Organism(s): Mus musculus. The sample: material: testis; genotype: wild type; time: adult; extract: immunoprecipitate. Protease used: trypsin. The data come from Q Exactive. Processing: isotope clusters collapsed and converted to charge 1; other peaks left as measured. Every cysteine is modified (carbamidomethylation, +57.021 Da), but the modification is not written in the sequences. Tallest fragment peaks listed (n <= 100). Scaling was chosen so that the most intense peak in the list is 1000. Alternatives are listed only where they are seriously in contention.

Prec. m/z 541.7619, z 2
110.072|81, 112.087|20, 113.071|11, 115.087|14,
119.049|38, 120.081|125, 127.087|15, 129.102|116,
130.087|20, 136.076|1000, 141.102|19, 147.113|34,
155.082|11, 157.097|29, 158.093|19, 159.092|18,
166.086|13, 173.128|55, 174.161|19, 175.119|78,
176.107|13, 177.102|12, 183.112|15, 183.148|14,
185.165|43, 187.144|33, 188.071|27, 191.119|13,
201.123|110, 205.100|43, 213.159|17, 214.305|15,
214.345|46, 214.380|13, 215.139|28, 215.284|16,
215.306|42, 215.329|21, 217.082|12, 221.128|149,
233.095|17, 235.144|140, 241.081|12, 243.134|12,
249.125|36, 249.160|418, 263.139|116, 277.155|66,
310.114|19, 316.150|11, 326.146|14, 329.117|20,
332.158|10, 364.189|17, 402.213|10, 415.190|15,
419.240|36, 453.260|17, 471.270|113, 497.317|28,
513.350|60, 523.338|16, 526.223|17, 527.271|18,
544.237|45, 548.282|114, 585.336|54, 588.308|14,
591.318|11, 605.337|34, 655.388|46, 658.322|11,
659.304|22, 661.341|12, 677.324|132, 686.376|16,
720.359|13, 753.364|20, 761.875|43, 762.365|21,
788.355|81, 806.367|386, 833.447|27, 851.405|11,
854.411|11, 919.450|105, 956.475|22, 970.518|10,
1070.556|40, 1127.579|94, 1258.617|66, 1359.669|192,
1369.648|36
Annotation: 166.086 is y1 +F; 263.139 is y2 +P; 419.240 is y3 +R; 548.282 is y4 +E; 677.324 is y5 +E; 806.367 is y6 +E; 919.450 is y7 +L; 277.155 is b2 +YL; 402.213 is y3-NH3; 788.355 is y6-H2O; 249.160 is a2; 215.139 is LE-CO internal; 243.134 is LE internal; 415.190 is EER internal; 544.237 is EEER internal; 112.087 is Imm-R-NH3; 120.081 is Imm-F; 136.076 is Imm-Y
First choice: YLEEERPF
Probability: 0.99
Runners-up: none found
PTMs: none
Calculated monoisotopic mass: 1081.5080 Da
Precursor mass error: +1.1 ppm
Share of listed intensity explained: 51%
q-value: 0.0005
Source protein: Heat shock 70 kDa protein 4L (Hspa4l, P48722)
Taxon: Mus musculus
Neutral mass: 1081.509 Da